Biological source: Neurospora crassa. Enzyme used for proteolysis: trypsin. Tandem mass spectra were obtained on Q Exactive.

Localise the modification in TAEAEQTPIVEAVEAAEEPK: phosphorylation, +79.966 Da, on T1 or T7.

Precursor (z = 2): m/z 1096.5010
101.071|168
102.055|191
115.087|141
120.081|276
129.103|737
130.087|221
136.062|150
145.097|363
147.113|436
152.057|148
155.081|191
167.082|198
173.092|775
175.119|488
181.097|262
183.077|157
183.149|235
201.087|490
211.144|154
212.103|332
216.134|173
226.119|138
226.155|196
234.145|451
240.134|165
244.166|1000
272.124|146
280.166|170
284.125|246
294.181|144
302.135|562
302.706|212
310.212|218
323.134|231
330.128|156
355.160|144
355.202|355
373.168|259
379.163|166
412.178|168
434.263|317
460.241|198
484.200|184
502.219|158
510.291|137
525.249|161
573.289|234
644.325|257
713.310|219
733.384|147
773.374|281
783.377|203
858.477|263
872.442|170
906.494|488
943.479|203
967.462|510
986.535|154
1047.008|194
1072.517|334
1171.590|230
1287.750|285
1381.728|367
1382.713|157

The modification is placed on T7, which gives TAEAEQT[+79.9663]PIVEAVEAAEEPK. Modification at T7 explains b(2) at 173.092, b(3) at 302.135 and b(4) at 373.168; modification at T1 does not.

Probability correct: 99%
Marked peaks: 101.071 (imm(Q)), 102.055 (imm(E)), 129.103 (y(1)-H2O), 130.087 (y(1)-NH3), 145.097 (a(2)), 147.113 (y(1)), 155.081 (b(2)-H2O), 173.092 (b(2)), 183.077 (int AE-H2O), 183.149 (int PI-CO), 201.087 (int AE), 211.144 (int PI), 226.155 (y(2)-H2O), 244.166 (y(2)), 272.124 (int AEA), 284.125 (b(3)-H2O), 302.135 (b(3)), 310.212 (int PIV), 330.128 (int EAE), 355.160 (b(4)-H2O), 355.202 (y(3)-H2O), 373.168 (b(4)), 484.200 (b(5)-H2O), 502.219 (b(5)), 510.291 (int PIVEA), 573.289 (y(5)), 644.325 (y(6)), 713.310 (b(7)-H3PO4), 773.374 (y(7)), 872.442 (y(8)), 943.479 (y(9)), 1072.517 (y(10)), 1171.590 (y(11)), 1381.728 (y(13))